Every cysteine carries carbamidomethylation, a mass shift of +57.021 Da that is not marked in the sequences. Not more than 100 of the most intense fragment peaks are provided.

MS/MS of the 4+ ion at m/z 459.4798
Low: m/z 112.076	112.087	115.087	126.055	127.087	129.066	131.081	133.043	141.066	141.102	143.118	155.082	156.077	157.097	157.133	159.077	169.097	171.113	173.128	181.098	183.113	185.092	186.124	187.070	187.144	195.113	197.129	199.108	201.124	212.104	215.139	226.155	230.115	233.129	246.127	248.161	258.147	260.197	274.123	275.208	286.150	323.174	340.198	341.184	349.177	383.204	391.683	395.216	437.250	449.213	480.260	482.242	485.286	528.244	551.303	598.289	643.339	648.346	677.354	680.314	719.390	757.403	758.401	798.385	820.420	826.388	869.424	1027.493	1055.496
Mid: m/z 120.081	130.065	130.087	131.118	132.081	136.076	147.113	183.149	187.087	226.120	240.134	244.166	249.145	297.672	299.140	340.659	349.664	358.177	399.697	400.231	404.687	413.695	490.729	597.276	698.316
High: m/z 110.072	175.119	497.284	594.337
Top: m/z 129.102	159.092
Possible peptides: {"RTHSDTQATGWPPPQR": 0.99}
Molecular formula: C78H119N27O25
Theoretical neutral mass: 1833.8870 Da
Cleavages seen: 11 of 15
Precursor neutral mass: 1833.890 Da
Annotated peaks:
110.07: imm H
112.09: imm R-NH3
131.08: int TG-CO
141.07: int TG-H2O
159.08: int TG
159.09: imm W
175.12: y1
195.11: int PP
212.10: int TQ-H2O
226.12: int PQ
230.12: int TQ
249.15: y4(2+)
286.15: y2-NH3
297.67: y5(2+)
299.14: b5(2+)
323.17: int PPQ
340.66: b6-H2O(2+)
349.66: b6(2+)
383.20: y3-NH3
395.22: b3
400.23: y3
404.69: b7-H2O(2+)
413.70: b7(2+)
449.21: b8(2+)
480.26: y4-NH3
482.24: b4
490.73: b9-H2O(2+)
497.28: y4
528.24: b10(2+)
594.34: y5
597.28: b5
680.31: b6-H2O
698.32: b6
798.39: a7
820.42: y7-NH3
826.39: b7
1027.49: a10
1055.50: b10

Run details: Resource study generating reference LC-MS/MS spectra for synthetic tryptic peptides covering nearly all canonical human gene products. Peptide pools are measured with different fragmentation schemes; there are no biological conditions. The sample: run type: standard. The spectra were recorded with HCD fragmentation. Origin: chemical peptide synthesis.